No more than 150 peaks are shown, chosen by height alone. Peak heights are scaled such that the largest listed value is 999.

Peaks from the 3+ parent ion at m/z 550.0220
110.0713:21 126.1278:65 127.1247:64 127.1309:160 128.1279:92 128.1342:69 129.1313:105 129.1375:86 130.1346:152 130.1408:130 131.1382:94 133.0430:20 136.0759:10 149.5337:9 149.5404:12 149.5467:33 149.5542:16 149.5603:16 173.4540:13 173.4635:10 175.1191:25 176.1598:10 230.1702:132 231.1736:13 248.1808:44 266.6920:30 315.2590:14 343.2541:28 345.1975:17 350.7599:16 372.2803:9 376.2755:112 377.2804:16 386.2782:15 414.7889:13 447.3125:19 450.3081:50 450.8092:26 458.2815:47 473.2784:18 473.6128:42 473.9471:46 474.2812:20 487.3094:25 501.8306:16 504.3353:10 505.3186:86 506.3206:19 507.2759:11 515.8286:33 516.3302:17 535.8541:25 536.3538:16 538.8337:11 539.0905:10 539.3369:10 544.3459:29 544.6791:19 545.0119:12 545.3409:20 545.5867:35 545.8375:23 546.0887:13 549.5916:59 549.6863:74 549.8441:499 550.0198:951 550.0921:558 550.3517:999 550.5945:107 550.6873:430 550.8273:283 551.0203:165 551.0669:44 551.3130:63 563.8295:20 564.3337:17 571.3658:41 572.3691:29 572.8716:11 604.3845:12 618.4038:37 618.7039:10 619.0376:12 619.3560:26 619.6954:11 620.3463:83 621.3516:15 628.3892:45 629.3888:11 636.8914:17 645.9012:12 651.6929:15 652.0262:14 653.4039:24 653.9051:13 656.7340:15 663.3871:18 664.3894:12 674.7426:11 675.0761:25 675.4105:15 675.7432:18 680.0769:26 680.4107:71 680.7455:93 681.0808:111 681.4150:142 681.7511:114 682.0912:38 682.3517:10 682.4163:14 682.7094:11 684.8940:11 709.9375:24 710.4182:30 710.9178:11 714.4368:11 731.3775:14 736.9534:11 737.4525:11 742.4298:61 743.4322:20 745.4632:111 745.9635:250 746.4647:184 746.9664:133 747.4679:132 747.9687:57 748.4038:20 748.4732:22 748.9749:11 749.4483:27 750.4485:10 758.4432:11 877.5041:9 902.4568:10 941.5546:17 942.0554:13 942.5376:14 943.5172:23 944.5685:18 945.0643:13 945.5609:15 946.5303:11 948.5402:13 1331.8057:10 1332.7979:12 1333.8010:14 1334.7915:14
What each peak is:
mz,ion
376.2755,y(1)+
505.3186,y(2)+
618.4038,y(3)+
749.4483,y(4)+
877.5041,y(5)+
948.5402,y(6)+
653.4039,y(7)++
343.2541,b(1)+
350.7599,b(2)++
386.2782,b(3)++
450.3081,b(4)++
515.8286,b(5)++
636.8914,b(7)++
487.3094,y(2)-H2O+
315.2590,a(1)+
544.3459,prec-NH3+++
550.0198,prec+++
230.1702,whole tag
126.1278,reporter ion
127.1247,reporter ion
127.1309,reporter ion
128.1279,reporter ion
128.1342,reporter ion
129.1313,reporter ion
129.1375,reporter ion
130.1346,reporter ion
130.1408,reporter ion
131.1382,reporter ion
231.1736,whole tag M+1
377.2804,y(1)+ M+1
450.8092,b(4)++ M+1
506.3206,y(2)+ M+1
516.3302,b(5)++ M+1
544.6791,prec-NH3+++ M+1
545.0119,prec-NH3+++ M+2
550.3517,prec+++ M+1
550.6873,prec+++ M+2
551.0203,prec+++ M+3
653.9051,y(7)++ M+1
750.4485,y(4)+ M+1
Proposed peptide: [TMT6plex]-LK[TMT6plex]AQMIEK[TMT6plex], almost certain, 99%
Modifications: a TMT 6/10/11-plex tag on the N-terminus, a TMT 6/10/11-plex tag on K2 and a TMT 6/10/11-plex tag on K8
Theoretical neutral mass: 1647.0362 Da
Precursor mass error: +4.8 ppm
Protein match: Spectrin alpha chain, non-erythrocytic 1 (SPTAN1, Q13813)
Neutral mass: 1647.044 Da
Residues the ladder does not order: none

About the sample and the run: The sample analysed here came from Homo sapiens. Conditions of this sample: material: sperm from semen; clinical group: normal. Protein digestion was performed with trypsin. Instrument: Orbitrap Fusion; fragmentation: HCD.